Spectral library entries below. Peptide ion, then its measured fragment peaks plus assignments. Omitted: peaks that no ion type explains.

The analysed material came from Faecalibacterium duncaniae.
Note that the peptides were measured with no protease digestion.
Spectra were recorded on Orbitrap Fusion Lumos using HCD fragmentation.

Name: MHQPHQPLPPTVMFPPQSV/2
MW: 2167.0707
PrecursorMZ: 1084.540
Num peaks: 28
195.113 3 internal-PP
226.119 7 internal-QP
235.119 4 internal-PH
269.107 6 b2
323.172 8 internal-PPQ
363.178 5 internal-HQP
397.166 7 b3
410.205 6 internal-PPQS
430.231 14 y4
509.274 3 y5-H2O
526.271 3 internal-PPTVM
527.284 100 y5
573.316 6 internal-PHQPL
631.279 3 b5
673.343 8 b12-H2O++
682.352 4 b12++
747.874 4 b13++
759.338 16 b6
821.408 3 b14++
941.480 3 a8
969.476 22 b8
1199.618 7 y11
1363.697 4 b12
1494.740 8 b13
1495.739 9 b13 iso1
1613.812 11 a14
1614.811 12 a14 iso1
1641.808 24 b14
Match probability: 99%